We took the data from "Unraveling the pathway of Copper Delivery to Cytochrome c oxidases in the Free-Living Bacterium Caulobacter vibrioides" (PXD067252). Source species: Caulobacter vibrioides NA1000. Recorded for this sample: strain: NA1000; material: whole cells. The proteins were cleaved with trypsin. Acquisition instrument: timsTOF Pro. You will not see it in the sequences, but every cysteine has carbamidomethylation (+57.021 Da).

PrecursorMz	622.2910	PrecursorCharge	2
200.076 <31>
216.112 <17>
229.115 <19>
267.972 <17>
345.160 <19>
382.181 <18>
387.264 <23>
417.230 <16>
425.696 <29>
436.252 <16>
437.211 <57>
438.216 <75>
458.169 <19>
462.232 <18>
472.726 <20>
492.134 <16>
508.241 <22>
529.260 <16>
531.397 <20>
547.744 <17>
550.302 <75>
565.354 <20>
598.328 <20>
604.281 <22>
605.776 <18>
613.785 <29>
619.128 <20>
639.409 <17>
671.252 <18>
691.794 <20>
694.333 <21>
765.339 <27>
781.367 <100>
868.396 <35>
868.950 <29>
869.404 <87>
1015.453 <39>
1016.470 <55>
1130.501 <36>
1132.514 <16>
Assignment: LDFSCALFDR (very high, 99%)
Mods: only the fixed ones | Mass error: -2.3 ppm | Share of listed intensity explained: 40% | Protein: N-methylhydantoinase HyuB (CCNA_02454, A0A0H3C9T9)
Ions assigned:
200.076 <31> ?
216.112 <17> ?
229.115 <19> b2
267.972 <17> ?
345.160 <19> CAL internal
382.181 <18> y6-H2O^2
387.264 <23> ?
417.230 <16> ?
425.696 <29> y7-H2O^2
436.252 <16> ?
437.211 <57> y3
438.216 <75> ?
458.169 <19> ?
462.232 <18> ?
472.726 <20> ?
492.134 <16> ?
508.241 <22> y8^2
529.260 <16> ?
531.397 <20> ?
547.744 <17> ?
550.302 <75> y4
565.354 <20> ?
598.328 <20> ?
604.281 <22> ?
605.776 <18> ?
613.785 <29> precursor-NH3^2
619.128 <20> ?
639.409 <17> ?
671.252 <18> ?
691.794 <20> ?
694.333 <21> ?
765.339 <27> ?
781.367 <100> y6
868.396 <35> y7
868.950 <29> ?
869.404 <87> ?
1015.453 <39> y8
1016.470 <55> ?
1130.501 <36> y9
1132.514 <16> ?